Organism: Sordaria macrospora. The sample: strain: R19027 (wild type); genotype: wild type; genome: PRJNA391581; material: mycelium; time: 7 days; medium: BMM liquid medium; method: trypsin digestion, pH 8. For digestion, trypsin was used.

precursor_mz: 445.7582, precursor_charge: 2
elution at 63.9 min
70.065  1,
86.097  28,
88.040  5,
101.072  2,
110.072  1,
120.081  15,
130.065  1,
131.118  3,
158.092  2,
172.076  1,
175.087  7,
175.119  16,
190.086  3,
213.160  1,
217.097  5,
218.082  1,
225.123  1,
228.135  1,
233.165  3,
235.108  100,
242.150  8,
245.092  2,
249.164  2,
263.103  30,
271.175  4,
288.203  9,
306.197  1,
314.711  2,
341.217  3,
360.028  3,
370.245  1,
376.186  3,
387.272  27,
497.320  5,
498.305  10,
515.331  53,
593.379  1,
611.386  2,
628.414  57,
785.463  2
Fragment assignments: 175.12 y1; 288.20 y2; 387.27 y3; 515.33 y4; 628.41 y5; 314.71 y5²⁺; 263.10 b2; 376.19 b3; 158.09 y1-NH3; 271.18 y2-NH3; 370.25 y3-NH3; 497.32 y4-H2O; 498.31 y4-NH3; 611.39 y5-NH3; 306.20 y5-NH3²⁺; 245.09 b2-H2O; 88.04 a1; 235.11 a2; 213.16 VL internal; 228.14 QV internal; 242.15 LQ internal; 341.22 LQV internal; 86.10 imm. L/I; 101.07 imm. Q; 120.08 imm. F
Candidates:
#1 DFLQVLR (99%)
Modifications: none
Theoretical neutral mass: 889.5022 Da
Error: -0.3 ppm
Intensity explained: 92%
Backbone bonds with an ion: 5 of 6
Protein: Arp2/3 complex 34 kDa subunit (SMACR_00432, A0A8S8ZUI1)
Location: 290-296
Precursor neutral mass: 889.502 Da
Specificity: one end was not made by the enzyme
Stretches of unproven order: D1-F2